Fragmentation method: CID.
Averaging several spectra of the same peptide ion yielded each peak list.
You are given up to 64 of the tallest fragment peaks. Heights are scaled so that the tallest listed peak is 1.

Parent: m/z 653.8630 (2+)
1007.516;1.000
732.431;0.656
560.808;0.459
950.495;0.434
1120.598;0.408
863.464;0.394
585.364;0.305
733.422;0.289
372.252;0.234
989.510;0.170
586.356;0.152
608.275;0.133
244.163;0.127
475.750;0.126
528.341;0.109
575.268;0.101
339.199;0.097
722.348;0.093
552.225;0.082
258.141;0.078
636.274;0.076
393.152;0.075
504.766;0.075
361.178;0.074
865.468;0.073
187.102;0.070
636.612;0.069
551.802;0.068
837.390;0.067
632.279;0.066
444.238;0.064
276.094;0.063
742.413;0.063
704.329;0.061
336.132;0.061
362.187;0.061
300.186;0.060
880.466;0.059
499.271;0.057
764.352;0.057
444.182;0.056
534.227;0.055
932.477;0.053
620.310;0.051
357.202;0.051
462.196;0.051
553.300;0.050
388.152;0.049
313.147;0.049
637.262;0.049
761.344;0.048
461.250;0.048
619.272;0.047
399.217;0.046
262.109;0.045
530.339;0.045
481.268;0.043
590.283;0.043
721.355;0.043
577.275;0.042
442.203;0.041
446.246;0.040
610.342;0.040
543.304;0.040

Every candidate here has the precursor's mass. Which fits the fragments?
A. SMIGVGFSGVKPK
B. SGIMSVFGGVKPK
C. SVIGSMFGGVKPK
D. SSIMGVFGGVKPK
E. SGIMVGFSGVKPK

Answer: C
b and y ions that find a matching peak: 4 for A, 9 for B, 18 for C, 8 for D and 5 for E.

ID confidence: confident
Interpreted peaks:
244.163  y2
372.252  y3
528.341  y5
585.364  y6
732.431  y7
863.464  y8
950.495  y9
475.750  y9²⁺
1007.516  y10
1120.598  y11
560.808  y11²⁺
610.342  y12²⁺
187.102  b2
300.186  b3
357.202  b4
444.238  b5
575.268  b6
722.348  b7
932.477  y9-H2O
989.510  y10-H2O
551.802  y11-H2O²⁺
339.199  b4-H2O
704.329  b7-H2O
761.344  b8-H2O
258.141  int. IGS
262.109  int. FGG
276.094  int. GSM
336.132  int. MFG
361.178  int. FGGV
393.152  int. MFGG
733.422  y7 iso1